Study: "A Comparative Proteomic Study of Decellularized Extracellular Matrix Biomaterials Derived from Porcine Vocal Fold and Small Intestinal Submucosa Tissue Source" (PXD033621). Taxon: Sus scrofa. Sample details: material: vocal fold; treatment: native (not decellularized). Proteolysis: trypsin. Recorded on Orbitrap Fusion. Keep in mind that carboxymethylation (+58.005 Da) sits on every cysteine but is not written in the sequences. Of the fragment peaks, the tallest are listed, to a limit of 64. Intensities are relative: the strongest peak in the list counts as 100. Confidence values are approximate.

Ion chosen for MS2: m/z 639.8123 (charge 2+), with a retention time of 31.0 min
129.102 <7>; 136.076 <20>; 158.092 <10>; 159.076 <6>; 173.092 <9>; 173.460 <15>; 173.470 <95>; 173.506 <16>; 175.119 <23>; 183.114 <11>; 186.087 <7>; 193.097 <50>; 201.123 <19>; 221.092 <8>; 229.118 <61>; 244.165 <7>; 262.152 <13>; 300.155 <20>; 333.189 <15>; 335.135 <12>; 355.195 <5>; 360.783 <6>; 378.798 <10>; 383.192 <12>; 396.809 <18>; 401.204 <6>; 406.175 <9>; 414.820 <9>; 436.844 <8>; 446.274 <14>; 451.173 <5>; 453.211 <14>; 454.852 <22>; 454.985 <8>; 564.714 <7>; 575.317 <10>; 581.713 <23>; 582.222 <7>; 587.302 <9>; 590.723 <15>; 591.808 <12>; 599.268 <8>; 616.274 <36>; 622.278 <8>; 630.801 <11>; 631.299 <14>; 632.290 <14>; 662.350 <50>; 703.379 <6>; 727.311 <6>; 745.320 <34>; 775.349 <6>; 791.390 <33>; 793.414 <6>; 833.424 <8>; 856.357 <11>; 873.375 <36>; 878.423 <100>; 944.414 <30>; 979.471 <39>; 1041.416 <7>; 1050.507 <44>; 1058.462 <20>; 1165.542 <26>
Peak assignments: y1 +R = 175.119, y2 +S = 262.152, y3 +A = 333.189, y4 +L = 446.274, y5 +E = 575.317, y6 +S = 662.350, y7 +E = 791.390, y8 +S = 878.423, y9 +T = 979.471, y10 +A = 1050.507, y11 +D = 1165.542, b2 +ID = 229.118, b3 +A = 300.155, b4 +T = 401.204, y1-NH3 = 158.092, b4-H2O = 383.192, b6-H2O = 599.268, a2 = 201.123, prec-H2O++ = 630.801, prec-NH3++ = 631.299, internal-AS = 159.076, internal-AT = 173.092
Leading candidate: IDATSESELASR
Posterior probability: 99%
Competing matches: none
Mods: none | Formula: C51H87N15O23 | Precursor error: +0.1 ppm | Share of listed intensity explained: 45% | Bond coverage: 11 of 11 | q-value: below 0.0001 | Observed mass: 1277.610 Da